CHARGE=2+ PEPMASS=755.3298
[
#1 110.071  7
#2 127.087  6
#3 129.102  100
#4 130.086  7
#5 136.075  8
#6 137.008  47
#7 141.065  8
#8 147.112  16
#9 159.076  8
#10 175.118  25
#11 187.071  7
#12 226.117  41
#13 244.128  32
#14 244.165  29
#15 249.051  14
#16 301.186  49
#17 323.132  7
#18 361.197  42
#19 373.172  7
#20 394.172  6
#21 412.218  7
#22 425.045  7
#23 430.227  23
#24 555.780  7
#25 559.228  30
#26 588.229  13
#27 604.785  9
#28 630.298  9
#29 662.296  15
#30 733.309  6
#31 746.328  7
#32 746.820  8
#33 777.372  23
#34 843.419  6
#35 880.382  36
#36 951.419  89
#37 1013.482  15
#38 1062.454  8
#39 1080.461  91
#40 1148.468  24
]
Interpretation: ADDKEACFAEEGPK (99%)
PTMs: none
Chemical formula: C63H96N16O25S
Intensity explained: 68%
Bond coverage: 11 of 13
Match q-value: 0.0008
Neutral mass: 1508.645 Da
Fragment annotation:
ion	m/z
y1-18	129.102
y1-17	130.086
y1	147.112
a2	159.076
b2	187.071
int DK	244.128
y2	244.165
y3	301.186
int DKE	373.172
y4-18	412.218
y4	430.227
b5	559.228
y11^2	604.785
y6	630.298
y12^2	662.296
p-18^2	746.328
p-17^2	746.820
y7	777.372
y8	880.382
y9	951.419
y10-18	1062.454
y10	1080.461

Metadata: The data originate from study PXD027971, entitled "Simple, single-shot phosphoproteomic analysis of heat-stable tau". Species listed for the study: Macaca mulatta and Rattus norvegicus. Experimental condition: material: dorsolateral prefrontal cortex; time: 15.5 years of age; age group: young; extract: heat-stable fraction, total lysate (unenriched). Protease used: trypsin. The peptides were measured on Q Exactive.